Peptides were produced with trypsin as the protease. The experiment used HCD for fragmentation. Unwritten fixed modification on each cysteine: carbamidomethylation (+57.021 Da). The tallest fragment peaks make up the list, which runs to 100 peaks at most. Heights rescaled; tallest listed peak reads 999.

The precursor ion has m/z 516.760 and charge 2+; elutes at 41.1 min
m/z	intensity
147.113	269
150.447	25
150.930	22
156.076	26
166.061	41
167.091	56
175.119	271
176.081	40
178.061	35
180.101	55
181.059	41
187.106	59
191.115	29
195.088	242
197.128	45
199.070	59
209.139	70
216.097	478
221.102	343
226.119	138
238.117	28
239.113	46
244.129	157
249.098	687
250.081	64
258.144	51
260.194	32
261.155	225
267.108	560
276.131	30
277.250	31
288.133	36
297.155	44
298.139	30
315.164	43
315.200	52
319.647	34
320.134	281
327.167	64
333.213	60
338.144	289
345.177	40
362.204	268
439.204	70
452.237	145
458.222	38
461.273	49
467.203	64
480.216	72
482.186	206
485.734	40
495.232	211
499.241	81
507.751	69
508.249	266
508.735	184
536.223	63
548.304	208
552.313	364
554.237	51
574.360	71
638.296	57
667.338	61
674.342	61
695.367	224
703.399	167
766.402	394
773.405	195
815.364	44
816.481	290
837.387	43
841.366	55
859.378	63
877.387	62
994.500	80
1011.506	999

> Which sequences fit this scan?
#1 EHAFSVTNK (near certain)

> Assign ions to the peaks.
{"249.098": "b2-H2O", "267.108": "b2", "216.097": "internal TN", "766.402": "y7", "338.144": "b3", "320.134": "b3-H2O", "147.113": "y1", "362.204": "y3", "508.249": "prec-NH3++", "261.155": "y2", "695.367": "y6", "548.304": "y5", "244.129": "y2-NH3", "452.237": "y8++", "507.751": "prec-H2O++", "467.203": "b4-H2O", "187.106": "internal SV", "554.237": "b5-H2O", "461.273": "y4", "239.113": "a2", "297.155": "internal VTN-H2O", "315.164": "internal VTN", "345.177": "y3-NH3"}

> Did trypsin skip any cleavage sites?
It has none.